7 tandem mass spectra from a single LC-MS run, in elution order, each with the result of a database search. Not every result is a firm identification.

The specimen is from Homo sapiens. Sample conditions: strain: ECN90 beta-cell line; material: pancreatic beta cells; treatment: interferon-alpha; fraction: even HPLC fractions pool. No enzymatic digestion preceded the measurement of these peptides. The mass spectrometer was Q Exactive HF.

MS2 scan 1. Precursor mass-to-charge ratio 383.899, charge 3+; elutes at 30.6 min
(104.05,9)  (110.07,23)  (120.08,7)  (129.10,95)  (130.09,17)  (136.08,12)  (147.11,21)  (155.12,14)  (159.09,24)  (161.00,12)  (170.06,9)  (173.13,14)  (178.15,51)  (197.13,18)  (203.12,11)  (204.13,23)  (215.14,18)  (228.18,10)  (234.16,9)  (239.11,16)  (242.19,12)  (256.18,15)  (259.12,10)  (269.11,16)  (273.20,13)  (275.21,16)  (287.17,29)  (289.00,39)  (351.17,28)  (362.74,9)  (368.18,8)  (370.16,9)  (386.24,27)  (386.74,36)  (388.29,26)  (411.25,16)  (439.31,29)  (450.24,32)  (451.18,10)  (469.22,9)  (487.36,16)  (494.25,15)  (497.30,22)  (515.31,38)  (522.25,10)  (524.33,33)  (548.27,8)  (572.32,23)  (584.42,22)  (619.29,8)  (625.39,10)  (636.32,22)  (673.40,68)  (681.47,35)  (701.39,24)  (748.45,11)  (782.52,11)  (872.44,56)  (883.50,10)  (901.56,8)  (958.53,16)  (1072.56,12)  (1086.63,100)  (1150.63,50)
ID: VMHTPPVLKK
ID confidence: confident, 99%
Bond coverage: 7 of 9
Order taken from the database: V1-H3
Labelled peaks:
(104.05,9)[immonium M]  (110.07,23)[immonium H]  (120.08,7)[none]  (129.10,95)[y1-H2O]  (130.09,17)[y1-NH3]  (136.08,12)[none]  (147.11,21)[y1]  (155.12,14)[none]  (159.09,24)[none]  (161.00,12)[none]  (170.06,9)[none]  (173.13,14)[none]  (178.15,51)[none]  (197.13,18)[none]  (203.12,11)[a2]  (204.13,23)[none]  (215.14,18)[none]  (228.18,10)[none]  (234.16,9)[none]  (239.11,16)[none]  (242.19,12)[none]  (256.18,15)[none]  (259.12,10)[none]  (269.11,16)[none]  (273.20,13)[none]  (275.21,16)[y2]  (287.17,29)[none]  (289.00,39)[none]  (351.17,28)[none]  (362.74,9)[none]  (368.18,8)[b3]  (370.16,9)[none]  (386.24,27)[none]  (386.74,36)[none]  (388.29,26)[y3]  (411.25,16)[none]  (439.31,29)[none]  (450.24,32)[none]  (451.18,10)[none]  (469.22,9)[b4]  (487.36,16)[y4]  (494.25,15)[none]  (497.30,22)[none]  (515.31,38)[none]  (522.25,10)[none]  (524.33,33)[none]  (548.27,8)[b5-H2O]  (572.32,23)[none]  (584.42,22)[y5]  (619.29,8)[none]  (625.39,10)[none]  (636.32,22)[none]  (673.40,68)[none]  (681.47,35)[y6]  (701.39,24)[none]  (748.45,11)[none]  (782.52,11)[y7]  (872.44,56)[none]  (883.50,10)[none]  (901.56,8)[y8-H2O]  (958.53,16)[none]  (1072.56,12)[none]  (1086.63,100)[none]  (1150.63,50)[none]

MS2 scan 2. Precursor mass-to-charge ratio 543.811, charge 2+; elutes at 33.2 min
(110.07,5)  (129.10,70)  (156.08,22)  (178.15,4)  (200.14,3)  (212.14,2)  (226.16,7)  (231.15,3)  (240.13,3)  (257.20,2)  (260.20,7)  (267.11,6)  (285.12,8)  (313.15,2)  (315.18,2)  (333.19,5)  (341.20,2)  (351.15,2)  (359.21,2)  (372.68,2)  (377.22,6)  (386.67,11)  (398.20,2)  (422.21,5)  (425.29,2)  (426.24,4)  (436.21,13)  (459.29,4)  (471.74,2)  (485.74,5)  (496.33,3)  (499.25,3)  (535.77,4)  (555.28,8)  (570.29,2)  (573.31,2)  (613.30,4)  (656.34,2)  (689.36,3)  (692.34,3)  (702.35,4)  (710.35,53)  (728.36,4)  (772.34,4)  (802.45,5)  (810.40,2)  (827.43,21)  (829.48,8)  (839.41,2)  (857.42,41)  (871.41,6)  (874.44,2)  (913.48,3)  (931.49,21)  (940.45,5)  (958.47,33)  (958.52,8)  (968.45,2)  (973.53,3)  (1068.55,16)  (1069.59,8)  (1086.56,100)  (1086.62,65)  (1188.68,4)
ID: KEAAQEAVKL
ID confidence: fairly confident, 90%
Bond coverage: 4 of 9
Order taken from the database: A3-A7, K9-L10
Labelled peaks:
(110.07,5)[none]  (129.10,70)[none]  (156.08,22)[none]  (178.15,4)[none]  (200.14,3)[none]  (212.14,2)[none]  (226.16,7)[none]  (231.15,3)[none]  (240.13,3)[b2-H2O]  (257.20,2)[none]  (260.20,7)[y2]  (267.11,6)[none]  (285.12,8)[none]  (313.15,2)[none]  (315.18,2)[none]  (333.19,5)[none]  (341.20,2)[none]  (351.15,2)[none]  (359.21,2)[none]  (372.68,2)[none]  (377.22,6)[none]  (386.67,11)[none]  (398.20,2)[none]  (422.21,5)[none]  (425.29,2)[none]  (426.24,4)[none]  (436.21,13)[none]  (459.29,4)[none]  (471.74,2)[none]  (485.74,5)[none]  (496.33,3)[none]  (499.25,3)[none]  (535.77,4)[none]  (555.28,8)[none]  (570.29,2)[none]  (573.31,2)[none]  (613.30,4)[none]  (656.34,2)[none]  (689.36,3)[none]  (692.34,3)[none]  (702.35,4)[none]  (710.35,53)[b7-H2O]  (728.36,4)[b7]  (772.34,4)[none]  (802.45,5)[none]  (810.40,2)[b8-NH3]  (827.43,21)[b8]  (829.48,8)[y8]  (839.41,2)[none]  (857.42,41)[none]  (871.41,6)[none]  (874.44,2)[none]  (913.48,3)[none]  (931.49,21)[none]  (940.45,5)[none]  (958.47,33)[none]  (958.52,8)[y9]  (968.45,2)[none]  (973.53,3)[none]  (1068.55,16)[none]  (1069.59,8)[none]  (1086.56,100)[none]  (1086.62,65)[parent]  (1188.68,4)[none]
Another precursor seems to contribute: KTFPNTIEH, charge 2, m/z 543.78; its peaks: y1 at 156.08, y2 at 285.12, b3 at 377.22, y3 at 398.20, y4 at 499.25, y5 at 613.30, b6 at 689.36, b7 at 802.45, y7 at 857.42, b8 at 931.49, y8 at 958.47

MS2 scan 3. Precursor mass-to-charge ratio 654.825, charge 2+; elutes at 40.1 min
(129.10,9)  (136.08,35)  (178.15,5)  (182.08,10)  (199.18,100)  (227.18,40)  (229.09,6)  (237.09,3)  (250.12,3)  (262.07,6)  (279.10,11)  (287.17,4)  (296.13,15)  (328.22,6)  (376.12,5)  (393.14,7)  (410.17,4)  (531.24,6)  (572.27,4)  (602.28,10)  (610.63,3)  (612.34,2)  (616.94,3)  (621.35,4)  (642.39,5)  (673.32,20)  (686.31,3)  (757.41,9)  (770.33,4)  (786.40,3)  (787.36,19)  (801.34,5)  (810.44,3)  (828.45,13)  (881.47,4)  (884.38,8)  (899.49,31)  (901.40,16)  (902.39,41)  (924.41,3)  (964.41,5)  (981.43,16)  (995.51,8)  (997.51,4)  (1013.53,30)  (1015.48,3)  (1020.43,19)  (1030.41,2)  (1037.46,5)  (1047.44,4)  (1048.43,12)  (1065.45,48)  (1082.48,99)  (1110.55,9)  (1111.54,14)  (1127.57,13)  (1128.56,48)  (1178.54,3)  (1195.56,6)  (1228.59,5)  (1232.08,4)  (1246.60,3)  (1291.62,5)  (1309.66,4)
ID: LITGKEDAANNY
ID confidence: confident, 99%
Bond coverage: 10 of 11
Order taken from the database: K5-E6
Labelled peaks:
(129.10,9)[none]  (136.08,35)[immonium Y]  (178.15,5)[none]  (182.08,10)[y1]  (199.18,100)[a2]  (227.18,40)[b2]  (229.09,6)[NN internal]  (237.09,3)[none]  (250.12,3)[none]  (262.07,6)[none]  (279.10,11)[y2-NH3]  (287.17,4)[TGK internal]  (296.13,15)[y2]  (328.22,6)[b3]  (376.12,5)[none]  (393.14,7)[y3-NH3]  (410.17,4)[y3]  (531.24,6)[none]  (572.27,4)[none]  (602.28,10)[none]  (610.63,3)[none]  (612.34,2)[none]  (616.94,3)[none]  (621.35,4)[none]  (642.39,5)[b6]  (673.32,20)[none]  (686.31,3)[none]  (757.41,9)[b7]  (770.33,4)[none]  (786.40,3)[none]  (787.36,19)[none]  (801.34,5)[none]  (810.44,3)[b8-H2O]  (828.45,13)[b8]  (881.47,4)[b9-H2O]  (884.38,8)[none]  (899.49,31)[b9]  (901.40,16)[none]  (902.39,41)[none]  (924.41,3)[y8]  (964.41,5)[y9-NH3]  (981.43,16)[y9]  (995.51,8)[b10-H2O]  (997.51,4)[none]  (1013.53,30)[b10]  (1015.48,3)[none]  (1020.43,19)[none]  (1030.41,2)[none]  (1037.46,5)[none]  (1047.44,4)[none]  (1048.43,12)[none]  (1065.45,48)[y10-NH3]  (1082.48,99)[y10]  (1110.55,9)[b11-NH3]  (1111.54,14)[none]  (1127.57,13)[b11]  (1128.56,48)[none]  (1178.54,3)[y11-NH3]  (1195.56,6)[y11]  (1228.59,5)[none]  (1232.08,4)[none]  (1246.60,3)[none]  (1291.62,5)[none]  (1309.66,4)[none]

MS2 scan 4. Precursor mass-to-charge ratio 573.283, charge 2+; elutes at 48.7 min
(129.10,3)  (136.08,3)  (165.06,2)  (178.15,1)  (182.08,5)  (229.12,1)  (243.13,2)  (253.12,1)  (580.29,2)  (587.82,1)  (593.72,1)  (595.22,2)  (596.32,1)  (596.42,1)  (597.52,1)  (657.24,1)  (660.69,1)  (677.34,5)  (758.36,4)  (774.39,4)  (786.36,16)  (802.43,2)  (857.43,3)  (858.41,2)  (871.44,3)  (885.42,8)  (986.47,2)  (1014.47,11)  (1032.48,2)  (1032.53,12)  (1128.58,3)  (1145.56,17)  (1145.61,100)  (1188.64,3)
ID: SEERFHVEL
ID confidence: tentative, 60%
Labelled peaks:
(129.10,3)[none]  (136.08,3)[none]  (165.06,2)[none]  (178.15,1)[none]  (182.08,5)[none]  (229.12,1)[none]  (243.13,2)[y2-H2O]  (253.12,1)[none]  (580.29,2)[none]  (587.82,1)[none]  (593.72,1)[none]  (595.22,2)[none]  (596.32,1)[none]  (596.42,1)[none]  (597.52,1)[none]  (657.24,1)[none]  (660.69,1)[none]  (677.34,5)[none]  (758.36,4)[a6]  (774.39,4)[none]  (786.36,16)[b6]  (802.43,2)[none]  (857.43,3)[a7]  (858.41,2)[none]  (871.44,3)[none]  (885.42,8)[b7]  (986.47,2)[a8]  (1014.47,11)[b8]  (1032.48,2)[none]  (1032.53,12)[none]  (1128.58,3)[none]  (1145.56,17)[parent]  (1145.61,100)[none]  (1188.64,3)[none]

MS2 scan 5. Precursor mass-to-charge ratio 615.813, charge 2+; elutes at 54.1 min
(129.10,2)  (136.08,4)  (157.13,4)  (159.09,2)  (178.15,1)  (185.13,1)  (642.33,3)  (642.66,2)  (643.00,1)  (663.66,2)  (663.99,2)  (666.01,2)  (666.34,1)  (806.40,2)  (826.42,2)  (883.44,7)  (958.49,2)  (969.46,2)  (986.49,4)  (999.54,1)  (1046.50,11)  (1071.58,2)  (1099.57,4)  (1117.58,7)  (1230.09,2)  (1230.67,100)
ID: AIYGGTYMLNK
ID confidence: fairly confident, 90%
Bond coverage: 3 of 10
Order taken from the database: A1-I2, G5-K11
Labelled peaks:
(129.10,2)[y1-H2O]  (136.08,4)[immonium Y]  (157.13,4)[a2]  (159.09,2)[none]  (178.15,1)[none]  (185.13,1)[b2]  (642.33,3)[none]  (642.66,2)[none]  (643.00,1)[none]  (663.66,2)[none]  (663.99,2)[none]  (666.01,2)[none]  (666.34,1)[none]  (806.40,2)[none]  (826.42,2)[y7]  (883.44,7)[y8]  (958.49,2)[none]  (969.46,2)[none]  (986.49,4)[none]  (999.54,1)[none]  (1046.50,11)[y9]  (1071.58,2)[none]  (1099.57,4)[none]  (1117.58,7)[none]  (1230.09,2)[none]  (1230.67,100)[none]

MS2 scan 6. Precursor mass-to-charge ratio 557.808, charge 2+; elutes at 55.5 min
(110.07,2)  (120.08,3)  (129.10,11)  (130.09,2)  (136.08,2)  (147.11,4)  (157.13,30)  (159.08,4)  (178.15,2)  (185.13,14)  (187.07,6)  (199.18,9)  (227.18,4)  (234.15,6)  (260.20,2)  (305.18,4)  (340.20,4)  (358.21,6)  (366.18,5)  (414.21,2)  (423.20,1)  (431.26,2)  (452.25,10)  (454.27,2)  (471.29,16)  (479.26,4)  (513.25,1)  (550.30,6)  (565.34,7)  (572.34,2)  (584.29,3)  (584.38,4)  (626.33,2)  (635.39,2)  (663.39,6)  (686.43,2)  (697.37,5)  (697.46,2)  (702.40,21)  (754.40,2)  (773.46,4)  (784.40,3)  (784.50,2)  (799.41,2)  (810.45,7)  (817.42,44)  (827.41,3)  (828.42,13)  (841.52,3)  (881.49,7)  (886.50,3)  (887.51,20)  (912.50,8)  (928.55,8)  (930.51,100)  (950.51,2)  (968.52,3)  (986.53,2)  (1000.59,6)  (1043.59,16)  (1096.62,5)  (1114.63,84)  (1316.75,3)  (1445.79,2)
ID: GESGSLLPNKL
ID confidence: fairly confident, 90%
Bond coverage: 7 of 10
Order taken from the database: G1-E2, P8-N9, K10-L11
Labelled peaks:
(110.07,2)[none]  (120.08,3)[none]  (129.10,11)[none]  (130.09,2)[none]  (136.08,2)[none]  (147.11,4)[none]  (157.13,30)[none]  (159.08,4)[a2]  (178.15,2)[none]  (185.13,14)[none]  (187.07,6)[b2]  (199.18,9)[none]  (227.18,4)[none]  (234.15,6)[none]  (260.20,2)[y2]  (305.18,4)[none]  (340.20,4)[none]  (358.21,6)[none]  (366.18,5)[none]  (414.21,2)[none]  (423.20,1)[none]  (431.26,2)[none]  (452.25,10)[none]  (454.27,2)[y4-NH3]  (471.29,16)[y4]  (479.26,4)[none]  (513.25,1)[none]  (550.30,6)[none]  (565.34,7)[none]  (572.34,2)[none]  (584.29,3)[none]  (584.38,4)[y5]  (626.33,2)[none]  (635.39,2)[none]  (663.39,6)[none]  (686.43,2)[none]  (697.37,5)[none]  (697.46,2)[y6]  (702.40,21)[none]  (754.40,2)[none]  (773.46,4)[none]  (784.40,3)[none]  (784.50,2)[y7]  (799.41,2)[none]  (810.45,7)[none]  (817.42,44)[none]  (827.41,3)[none]  (828.42,13)[none]  (841.52,3)[y8]  (881.49,7)[none]  (886.50,3)[none]  (887.51,20)[none]  (912.50,8)[none]  (928.55,8)[y9]  (930.51,100)[none]  (950.51,2)[none]  (968.52,3)[none]  (986.53,2)[none]  (1000.59,6)[none]  (1043.59,16)[none]  (1096.62,5)[none]  (1114.63,84)[none]  (1316.75,3)[none]  (1445.79,2)[none]
Another precursor seems to contribute: AIIDHIFASK, charge 2, m/z 557.82; its peaks: y1 at 147.11, b2 at 185.13, y2 at 234.15, y3 at 305.18, y4 at 452.25, b5 at 550.30, y5 at 565.34, b6 at 663.39, y6 at 702.40, b7 at 810.45, y7 at 817.42, b8 at 881.49, y8 at 930.51, b9 at 968.52, y9 at 1043.59

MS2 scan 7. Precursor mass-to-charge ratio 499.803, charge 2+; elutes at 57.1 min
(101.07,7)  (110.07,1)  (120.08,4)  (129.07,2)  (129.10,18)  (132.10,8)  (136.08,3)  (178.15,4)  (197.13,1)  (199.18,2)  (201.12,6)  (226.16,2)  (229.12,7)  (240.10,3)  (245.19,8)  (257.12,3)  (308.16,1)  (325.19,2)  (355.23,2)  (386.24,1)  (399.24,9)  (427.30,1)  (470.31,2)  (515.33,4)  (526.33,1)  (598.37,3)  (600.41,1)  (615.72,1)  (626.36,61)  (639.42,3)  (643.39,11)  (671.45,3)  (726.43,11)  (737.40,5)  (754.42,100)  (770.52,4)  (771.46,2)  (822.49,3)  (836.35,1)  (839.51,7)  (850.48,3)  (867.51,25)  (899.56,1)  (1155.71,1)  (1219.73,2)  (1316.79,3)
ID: QLKQQQLL
ID confidence: tentative, 50%
Also possible: QQLQKQLL (doubtful, 25%)
Different peptides fit this precursor.
Labelled peaks for the first candidate:
(101.07,7)[a1]  (110.07,1)[none]  (120.08,4)[none]  (129.07,2)[none]  (129.10,18)[none]  (132.10,8)[y1]  (136.08,3)[none]  (178.15,4)[none]  (197.13,1)[none]  (199.18,2)[none]  (201.12,6)[none]  (226.16,2)[none]  (229.12,7)[none]  (240.10,3)[none]  (245.19,8)[y2]  (257.12,3)[QQ internal]  (308.16,1)[none]  (325.19,2)[none]  (355.23,2)[y3-H2O]  (386.24,1)[none]  (399.24,9)[none]  (427.30,1)[none]  (470.31,2)[none]  (515.33,4)[none]  (526.33,1)[none]  (598.37,3)[a5]  (600.41,1)[none]  (615.72,1)[none]  (626.36,61)[b5]  (639.42,3)[none]  (643.39,11)[none]  (671.45,3)[none]  (726.43,11)[a6]  (737.40,5)[b6-NH3]  (754.42,100)[b6]  (770.52,4)[none]  (771.46,2)[none]  (822.49,3)[none]  (836.35,1)[none]  (839.51,7)[a7]  (850.48,3)[b7-NH3]  (867.51,25)[b7]  (899.56,1)[none]  (1155.71,1)[none]  (1219.73,2)[none]  (1316.79,3)[none]